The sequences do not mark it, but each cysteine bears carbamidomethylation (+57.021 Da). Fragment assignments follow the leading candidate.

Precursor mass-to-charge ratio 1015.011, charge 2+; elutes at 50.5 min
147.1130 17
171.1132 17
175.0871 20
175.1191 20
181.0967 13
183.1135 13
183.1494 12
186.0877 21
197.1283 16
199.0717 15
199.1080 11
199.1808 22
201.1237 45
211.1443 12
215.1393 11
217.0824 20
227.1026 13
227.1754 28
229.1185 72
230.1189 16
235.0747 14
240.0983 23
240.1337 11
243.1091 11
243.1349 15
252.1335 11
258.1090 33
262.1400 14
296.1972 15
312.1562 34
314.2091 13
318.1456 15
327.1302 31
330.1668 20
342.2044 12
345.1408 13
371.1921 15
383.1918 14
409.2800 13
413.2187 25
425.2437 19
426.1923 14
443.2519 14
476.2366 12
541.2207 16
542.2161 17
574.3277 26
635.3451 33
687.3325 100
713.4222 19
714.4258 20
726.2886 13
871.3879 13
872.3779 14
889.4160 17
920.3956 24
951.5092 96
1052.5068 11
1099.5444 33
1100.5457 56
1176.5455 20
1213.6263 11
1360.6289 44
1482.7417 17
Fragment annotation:
147.11 → y1
635.35 → y5
1176.55 → y10
1360.63 → y12
227.18 → b2
443.25 → b4
425.24 → b4-18
199.18 → a2
Candidates:
1. LLESLLPSPEGEEPVEYK - highly likely, 85%
Modified residues: none
Cleavages seen: 6 of 17
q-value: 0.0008
Taxon: Felis catus
Stretches of unproven order: E3-S4, P7-S8, P9-E13, P14-Y17

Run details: The sample derives from Felis catus. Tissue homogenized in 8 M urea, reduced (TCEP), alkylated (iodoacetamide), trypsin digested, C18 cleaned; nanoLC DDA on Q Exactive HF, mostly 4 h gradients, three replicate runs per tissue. Enzyme: trypsin. For these measurements the instrument was Q Exactive HF and fragmentation was done by HCD.